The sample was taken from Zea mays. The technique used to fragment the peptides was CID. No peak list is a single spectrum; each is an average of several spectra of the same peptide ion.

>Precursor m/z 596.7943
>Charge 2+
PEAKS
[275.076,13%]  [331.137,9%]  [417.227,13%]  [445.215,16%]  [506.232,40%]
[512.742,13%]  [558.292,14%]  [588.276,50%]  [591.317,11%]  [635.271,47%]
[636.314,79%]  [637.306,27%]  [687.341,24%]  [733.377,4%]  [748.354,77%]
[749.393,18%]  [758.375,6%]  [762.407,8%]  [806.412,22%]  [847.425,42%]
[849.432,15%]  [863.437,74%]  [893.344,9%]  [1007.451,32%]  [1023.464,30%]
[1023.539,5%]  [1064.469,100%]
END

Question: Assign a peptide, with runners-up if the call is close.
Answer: KGC(cam)VLEAMER (high)

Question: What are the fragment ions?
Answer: 506.232: y4; 635.271: y5; 748.354: y6; 847.425: y7; 1007.451: y8; 1064.469: y9; 445.215: b4; 558.292: b5; 687.341: b6; 758.375: b7; 417.227: a4; 588.276: precursor-NH3 2+

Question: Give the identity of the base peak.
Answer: m/z 1064.469 corresponds to y9, i.e. the last 9 residues (GCVLEAMER), charge 1+.